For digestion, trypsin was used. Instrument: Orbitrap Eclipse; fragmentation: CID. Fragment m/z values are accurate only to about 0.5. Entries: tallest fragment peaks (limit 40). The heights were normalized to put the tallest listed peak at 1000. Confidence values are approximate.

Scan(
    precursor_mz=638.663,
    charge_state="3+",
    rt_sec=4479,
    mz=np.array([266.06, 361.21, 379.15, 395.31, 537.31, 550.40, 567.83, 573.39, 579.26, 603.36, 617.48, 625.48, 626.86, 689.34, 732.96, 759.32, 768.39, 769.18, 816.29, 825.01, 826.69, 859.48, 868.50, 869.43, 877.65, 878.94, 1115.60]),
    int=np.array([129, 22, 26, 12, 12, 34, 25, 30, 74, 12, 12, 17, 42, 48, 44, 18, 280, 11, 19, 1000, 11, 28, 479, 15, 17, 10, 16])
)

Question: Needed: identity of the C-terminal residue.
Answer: Cysteine, written C.

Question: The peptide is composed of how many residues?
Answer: Length: 14 residues.

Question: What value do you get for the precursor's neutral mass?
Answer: With 1.00728 as the proton mass, (m/z − 1.00728) × 3 = 1912.967 Da.

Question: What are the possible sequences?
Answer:
* (+304.21)-YRLPSNVDQSALSC(+57.02) (almost certain)

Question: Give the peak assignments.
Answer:
* 266.06 = y2
* 379.15 = y3
* 567.83 = b7(2+)
* 689.34 = b9(2+)
* 732.96 = b10(2+)
* 768.39 = b11(2+)
* 825.01 = b12(2+)
* 868.50 = b13(2+)
* 361.21 = y3-H2O
* 859.48 = b13-H2O(2+)

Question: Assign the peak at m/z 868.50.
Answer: Identity of m/z 868.50: b13(2+) - the first 13 residues (YRLPSNVDQSALS), charge 2+.

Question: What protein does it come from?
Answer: Alpha-crystallin A chain (Cryaa, P24622), residues 141 to 154.

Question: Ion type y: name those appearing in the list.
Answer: y2 and y3.

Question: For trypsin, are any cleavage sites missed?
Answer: 1; cleavage was missed after R2.